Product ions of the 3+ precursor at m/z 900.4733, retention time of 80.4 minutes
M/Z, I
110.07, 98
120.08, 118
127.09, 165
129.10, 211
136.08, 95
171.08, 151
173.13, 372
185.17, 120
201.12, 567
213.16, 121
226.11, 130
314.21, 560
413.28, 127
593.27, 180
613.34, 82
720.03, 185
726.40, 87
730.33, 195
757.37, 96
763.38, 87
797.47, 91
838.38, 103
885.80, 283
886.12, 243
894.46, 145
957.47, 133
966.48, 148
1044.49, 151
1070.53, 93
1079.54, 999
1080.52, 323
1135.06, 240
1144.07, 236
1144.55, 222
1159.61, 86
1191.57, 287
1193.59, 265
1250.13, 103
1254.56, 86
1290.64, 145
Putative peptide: SLLVEPEGIEKDVVFSNLHC(+57.02)AGSAK [fairly confident]
PTMs: carbamidomethylation on C20; Molecular formula: C118H191N31O39S; Explained intensity: 69%; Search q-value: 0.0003; Protein match: Alpha-2-macroglobulin-like (LOC110071443, A0ABM5FGS4); Protein positions: 925-949; Protein's organism: Pogona vitticeps; Neutral mass: 2698.398 Da; Order taken from the database: S1-L2, P6-E7, G8-V13, N17-L18, C20-K25
Fragment assignments:
| m/z | ion |
|---|---|
| 110.07 | Imm-H |
| 120.08 | Imm-F |
| 129.10 | y1-18 |
| 173.13 | a2 |
| 185.17 | internal LV-28 |
| 201.12 | b2 |
| 213.16 | internal LV |
| 314.21 | b3 |
| 413.28 | b4 |
| 593.27 | y6 |
| 730.33 | y7 |
| 894.46 | prec-18^3 |
| 957.47 | y9 |
| 966.48 | y18^2 |
| 1044.49 | y10 |
| 1070.53 | y20-18^2 |
| 1079.54 | y20^2 |
| 1135.06 | y21-18^2 |
| 1144.07 | y21^2 |
| 1191.57 | y11 |
| 1193.59 | y22^2 |
| 1250.13 | y23^2 |
| 1290.64 | y12 |

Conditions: Organisms in this study: Anolis carolinensis and Pogona vitticeps. Experimental condition: material: back skin. The protease here was trypsin. Acquisition: HCD on Orbitrap Exploris 480.